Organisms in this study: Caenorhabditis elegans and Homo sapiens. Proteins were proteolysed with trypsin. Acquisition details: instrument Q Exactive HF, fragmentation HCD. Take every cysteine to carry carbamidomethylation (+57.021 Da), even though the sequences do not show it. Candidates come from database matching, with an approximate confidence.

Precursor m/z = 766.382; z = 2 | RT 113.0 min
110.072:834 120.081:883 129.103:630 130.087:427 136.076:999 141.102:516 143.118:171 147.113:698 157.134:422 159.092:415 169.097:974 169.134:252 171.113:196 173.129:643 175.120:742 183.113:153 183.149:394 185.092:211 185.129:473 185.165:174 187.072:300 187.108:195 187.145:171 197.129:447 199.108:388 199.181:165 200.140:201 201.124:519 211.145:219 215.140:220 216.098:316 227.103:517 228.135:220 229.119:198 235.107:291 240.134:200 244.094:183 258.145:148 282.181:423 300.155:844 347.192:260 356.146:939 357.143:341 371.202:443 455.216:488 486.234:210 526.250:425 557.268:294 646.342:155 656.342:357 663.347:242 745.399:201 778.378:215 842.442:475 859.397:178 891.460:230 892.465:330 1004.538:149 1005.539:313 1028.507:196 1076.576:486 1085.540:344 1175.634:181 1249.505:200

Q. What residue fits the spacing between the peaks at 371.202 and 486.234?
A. Taking the difference yields 115.032, in agreement with aspartate (D), residue mass 115.027.

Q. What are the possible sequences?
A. LADFGWSVVADHSK
Confidence: confident, 99%

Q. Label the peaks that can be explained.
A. 110.072 immonium H, 120.081 immonium F, 129.103 y1-H2O, 130.087 y1-NH3, 147.113 y1, 157.134 a2, 159.092 immonium W, 185.129 b2, 300.155 b3, 371.202 y3, 486.234 y4, 557.268 y5, 656.342 y6, 842.442 y8, 1028.507 y9, 1085.540 y10